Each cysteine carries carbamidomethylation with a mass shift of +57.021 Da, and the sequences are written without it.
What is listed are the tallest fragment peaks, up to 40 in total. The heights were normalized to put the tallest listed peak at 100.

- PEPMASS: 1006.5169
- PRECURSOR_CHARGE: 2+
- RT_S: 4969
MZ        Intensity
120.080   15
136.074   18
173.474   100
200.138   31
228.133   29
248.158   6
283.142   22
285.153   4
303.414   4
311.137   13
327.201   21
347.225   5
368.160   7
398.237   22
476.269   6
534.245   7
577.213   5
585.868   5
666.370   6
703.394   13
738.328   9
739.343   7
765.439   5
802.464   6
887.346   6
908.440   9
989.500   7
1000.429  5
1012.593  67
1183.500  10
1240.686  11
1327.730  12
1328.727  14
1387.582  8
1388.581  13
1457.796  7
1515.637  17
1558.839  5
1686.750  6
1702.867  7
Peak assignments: 248.158 = y2 +TK; 347.225 = y3 +V; 476.269 = y4 +E; 703.394 = y6 +NI; 802.464 = y7 +V; 1012.593 = y9 +PI; 1240.686 = y11 +DI; 1327.730 = y12 +S; 311.137 = b2 +FY; 368.160 = b3 +G; 887.346 = b8; 1000.429 = b9 +I; 283.142 = a2; 327.201 = int IVN; 120.080 = imm. F; 136.074 = imm. Y; 1328.727 = y12+i
Call: FYGSTESDIPIVNIEVTK (99%)
Modified residues: none
Molecular formula: C91H142N20O31
Backbone bonds with an ion: 11 of 17
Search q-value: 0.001
Measured neutral mass: 2011.019 Da
Termini: one end was not made by the enzyme

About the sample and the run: The analysed material came from Labeo rohita. The sample: material: intestine tissue; treatment: vehicle (PBS injection); time: 48 hours post infection. The digesting enzyme was trypsin. Spectra were recorded on Orbitrap Fusion using HCD fragmentation.